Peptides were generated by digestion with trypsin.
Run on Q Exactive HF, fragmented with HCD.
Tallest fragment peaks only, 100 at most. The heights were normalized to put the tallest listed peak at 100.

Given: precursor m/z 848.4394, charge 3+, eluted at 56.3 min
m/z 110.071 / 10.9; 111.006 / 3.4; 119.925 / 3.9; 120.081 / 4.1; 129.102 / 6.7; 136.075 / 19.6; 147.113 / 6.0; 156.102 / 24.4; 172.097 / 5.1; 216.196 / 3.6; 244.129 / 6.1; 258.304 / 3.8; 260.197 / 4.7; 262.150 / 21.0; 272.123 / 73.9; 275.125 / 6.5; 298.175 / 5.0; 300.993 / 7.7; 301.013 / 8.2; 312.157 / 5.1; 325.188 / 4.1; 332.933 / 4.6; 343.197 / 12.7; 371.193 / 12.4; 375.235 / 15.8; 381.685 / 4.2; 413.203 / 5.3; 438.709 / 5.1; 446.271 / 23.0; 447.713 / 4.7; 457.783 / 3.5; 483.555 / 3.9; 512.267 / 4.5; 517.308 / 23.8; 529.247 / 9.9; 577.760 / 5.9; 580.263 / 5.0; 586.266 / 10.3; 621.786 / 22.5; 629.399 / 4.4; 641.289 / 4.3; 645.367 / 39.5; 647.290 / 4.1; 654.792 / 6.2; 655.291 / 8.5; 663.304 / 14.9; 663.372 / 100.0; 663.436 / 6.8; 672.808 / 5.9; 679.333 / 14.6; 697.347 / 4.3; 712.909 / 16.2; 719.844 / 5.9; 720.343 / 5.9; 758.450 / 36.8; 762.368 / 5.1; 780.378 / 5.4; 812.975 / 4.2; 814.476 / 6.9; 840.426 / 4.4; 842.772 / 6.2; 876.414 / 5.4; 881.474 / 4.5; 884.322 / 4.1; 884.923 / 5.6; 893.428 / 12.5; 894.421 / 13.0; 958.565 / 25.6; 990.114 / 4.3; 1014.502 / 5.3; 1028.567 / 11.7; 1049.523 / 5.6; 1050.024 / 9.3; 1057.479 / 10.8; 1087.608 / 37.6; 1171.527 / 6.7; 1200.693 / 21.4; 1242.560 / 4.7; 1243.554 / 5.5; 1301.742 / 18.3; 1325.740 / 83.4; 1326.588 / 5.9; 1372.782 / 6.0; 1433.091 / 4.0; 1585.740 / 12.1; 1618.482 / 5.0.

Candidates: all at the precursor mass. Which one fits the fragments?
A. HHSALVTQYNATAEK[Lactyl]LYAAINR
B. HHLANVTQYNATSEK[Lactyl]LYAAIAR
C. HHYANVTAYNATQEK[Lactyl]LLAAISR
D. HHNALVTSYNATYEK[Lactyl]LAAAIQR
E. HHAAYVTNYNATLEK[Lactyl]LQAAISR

HHAAYVTNYNATLEK[Lactyl]LQAAISR, labeled E.

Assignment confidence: 90%
Peak identities: 262.150 y2; 375.235 y3; 446.271 y4; 517.308 y5; 645.367 y6; 758.450 y7; 958.565 y8; 1087.608 y9; 1200.693 y10; 1301.742 y11; 1372.782 y12; 275.125 b2; 580.263 b5; 679.333 b6; 780.378 b7; 894.421 b8; 447.713 b8++; 1057.479 b9; 529.247 b9++; 1171.527 b10; 586.266 b10++; 1242.560 b11; 621.786 b11++; 1585.740 b14; 893.428 b15++; 1049.523 b18++; 762.368 b7-H2O; 381.685 b7-H2O++; 876.414 b8-H2O; 438.709 b8-H2O++; 1326.588 b12-NH3; 663.304 b12-H2O++; 719.844 b13-H2O++; 720.343 b13-NH3++; 884.923 b15-NH3++; 343.197 internal-AAIS; 110.071 imm. H; 136.075 imm. Y; 1050.024 b18++ M+1; 1243.554 b11 M+1